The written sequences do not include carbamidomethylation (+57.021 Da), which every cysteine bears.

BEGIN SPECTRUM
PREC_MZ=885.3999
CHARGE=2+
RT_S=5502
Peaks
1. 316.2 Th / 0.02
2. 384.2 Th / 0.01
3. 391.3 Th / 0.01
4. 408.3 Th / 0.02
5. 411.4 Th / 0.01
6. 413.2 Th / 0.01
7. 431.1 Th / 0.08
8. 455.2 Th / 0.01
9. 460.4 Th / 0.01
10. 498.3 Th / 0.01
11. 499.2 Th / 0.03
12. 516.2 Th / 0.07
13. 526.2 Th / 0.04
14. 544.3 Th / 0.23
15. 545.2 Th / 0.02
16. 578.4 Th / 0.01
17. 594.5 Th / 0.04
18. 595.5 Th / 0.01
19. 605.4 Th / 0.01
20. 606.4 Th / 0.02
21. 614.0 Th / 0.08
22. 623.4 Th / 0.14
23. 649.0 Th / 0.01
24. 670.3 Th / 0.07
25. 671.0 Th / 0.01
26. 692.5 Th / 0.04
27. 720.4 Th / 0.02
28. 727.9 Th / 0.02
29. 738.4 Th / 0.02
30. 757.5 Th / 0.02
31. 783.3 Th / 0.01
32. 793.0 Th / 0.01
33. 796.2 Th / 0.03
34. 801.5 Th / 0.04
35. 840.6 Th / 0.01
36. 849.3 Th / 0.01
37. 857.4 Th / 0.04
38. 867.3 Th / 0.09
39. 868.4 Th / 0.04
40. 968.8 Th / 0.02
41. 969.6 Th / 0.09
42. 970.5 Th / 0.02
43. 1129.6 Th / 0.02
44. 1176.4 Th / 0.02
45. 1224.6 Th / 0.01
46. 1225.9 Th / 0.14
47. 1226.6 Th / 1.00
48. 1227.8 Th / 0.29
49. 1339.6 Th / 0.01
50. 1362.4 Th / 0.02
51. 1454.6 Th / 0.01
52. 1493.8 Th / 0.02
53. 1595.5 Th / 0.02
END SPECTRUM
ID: DAEDIPCPDYWGGLR[+6.0201]
Reliability: 99%
PTMs: a heavy SILAC label on R15; Calculated monoisotopic mass: 1768.7822 Da; Error: +1.7 ppm; Bonds covered: 5 of 14; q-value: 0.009; Protein: Pyridoxamine 5'-phosphate oxidase (PDX3, P38075); Position in protein: 176-190; Measured neutral mass: 1768.785 Da; Residues the ladder does not order: D1-D4, P8-Y10, W11-R15
Annotation:
431.1: b4
516.2: a5
526.2: b5-H2O
544.3: b5
545.2: b5 13C
594.5: y5
595.5: y5 13C
614.0: y10^2+
623.4: b6-H2O
670.3: y11^2+
801.5: b7
969.6: y8
970.5: y8 13C
1129.6: y9
1176.4: b10
1226.6: y10
1227.8: y10 13C

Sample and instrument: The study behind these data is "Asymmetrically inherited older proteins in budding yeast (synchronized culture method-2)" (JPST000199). The biological source of the sample is Saccharomyces cerevisiae. The protease used was trypsin. Spectrometer: LTQ Orbitrap. Expect fragment mass errors of up to 0.5 m/z.